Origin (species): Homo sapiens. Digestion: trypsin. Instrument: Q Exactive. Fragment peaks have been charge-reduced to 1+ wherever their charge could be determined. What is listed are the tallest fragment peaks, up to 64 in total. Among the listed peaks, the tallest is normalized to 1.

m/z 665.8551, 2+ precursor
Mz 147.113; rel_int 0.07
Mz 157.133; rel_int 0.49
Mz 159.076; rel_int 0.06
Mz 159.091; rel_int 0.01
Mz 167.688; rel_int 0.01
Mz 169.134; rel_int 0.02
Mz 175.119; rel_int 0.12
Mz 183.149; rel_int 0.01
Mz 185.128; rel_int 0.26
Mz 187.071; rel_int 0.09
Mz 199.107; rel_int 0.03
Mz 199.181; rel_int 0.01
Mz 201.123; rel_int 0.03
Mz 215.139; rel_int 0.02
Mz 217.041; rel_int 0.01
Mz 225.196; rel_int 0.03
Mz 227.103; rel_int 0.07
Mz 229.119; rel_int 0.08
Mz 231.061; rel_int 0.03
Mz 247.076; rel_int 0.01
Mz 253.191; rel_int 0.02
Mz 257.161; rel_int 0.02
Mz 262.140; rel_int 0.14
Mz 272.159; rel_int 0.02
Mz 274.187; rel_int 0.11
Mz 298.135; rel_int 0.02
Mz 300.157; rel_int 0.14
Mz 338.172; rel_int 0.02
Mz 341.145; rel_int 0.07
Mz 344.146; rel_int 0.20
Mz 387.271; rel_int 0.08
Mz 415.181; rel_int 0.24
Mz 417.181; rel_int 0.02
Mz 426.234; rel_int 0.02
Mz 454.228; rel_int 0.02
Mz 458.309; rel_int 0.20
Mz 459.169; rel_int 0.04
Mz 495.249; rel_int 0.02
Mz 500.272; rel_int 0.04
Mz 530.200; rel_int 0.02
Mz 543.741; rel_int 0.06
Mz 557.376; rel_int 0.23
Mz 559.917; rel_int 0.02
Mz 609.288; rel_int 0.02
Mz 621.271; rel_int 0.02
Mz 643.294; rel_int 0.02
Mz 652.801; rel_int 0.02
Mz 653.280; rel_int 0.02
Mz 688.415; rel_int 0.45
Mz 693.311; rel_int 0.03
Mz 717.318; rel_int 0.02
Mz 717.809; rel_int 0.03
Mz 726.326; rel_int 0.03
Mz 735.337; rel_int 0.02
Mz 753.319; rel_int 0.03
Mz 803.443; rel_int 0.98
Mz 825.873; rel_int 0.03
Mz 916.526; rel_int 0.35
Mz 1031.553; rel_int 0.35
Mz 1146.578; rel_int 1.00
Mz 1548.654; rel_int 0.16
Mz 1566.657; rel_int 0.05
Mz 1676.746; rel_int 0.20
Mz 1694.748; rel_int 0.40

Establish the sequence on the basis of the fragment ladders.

Converting the precursor at m/z 665.8551 (2+) to neutral mass gives 1329.696 Da.

y ladder, read from the C-terminal end, beginning with water plus a proton (19.018):
y1 175.119: +156.101 = R
y2 274.187: +99.068 = V
y3 387.271: +113.084 = L/I
y4 458.309: +71.038 = A
y5 557.376: +99.067 = V
y6 688.415: +131.039 = M
y7 803.443: +115.028 = D
y8 916.526: +113.083 = L/I
y9 1031.553: +115.027 = D
y10 1146.578: +115.025 = D
Between the last y ion and the whole peptide (MH+): 184.12 = a gap that fits A + L/I (order open)

b fragments, read from the N-terminus, starting with one proton (1.007):
b2 185.128: +184.121 = a gap that fits A + L/I (order open)
b3 300.157: +115.029 = D
b4 415.181: +115.024 = D
b6 643.294: +228.113 = a gap that fits D + L/I, or E + V, or M + P (order open)

What the steps support is [184.121]DDLDMVALVR; they leave the rest open. Mass does not tell L from I, so L stands for either.

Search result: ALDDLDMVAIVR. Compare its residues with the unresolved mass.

The gap of 184.121 is AL, calculated 184.121.
Total: 1329.696 Da calculated, 1329.696 Da from the precursor.

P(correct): 99%
Labelled peaks: 175.119 y1, 274.187 y2, 387.271 y3, 458.309 y4, 557.376 y5, 688.415 y6, 803.443 y7, 916.526 y8, 1031.553 y9, 1146.578 y10, 185.128 b2, 300.157 b3, 415.181 b4, 643.294 b6, 257.161 y2-NH3, 157.133 a2, 272.159 a3, 201.123 int LD-CO, 229.119 int LD, 231.061 int DD, 247.076 int DM, 344.146 int LDD, 417.181 int DMVA, 459.169 int DDLD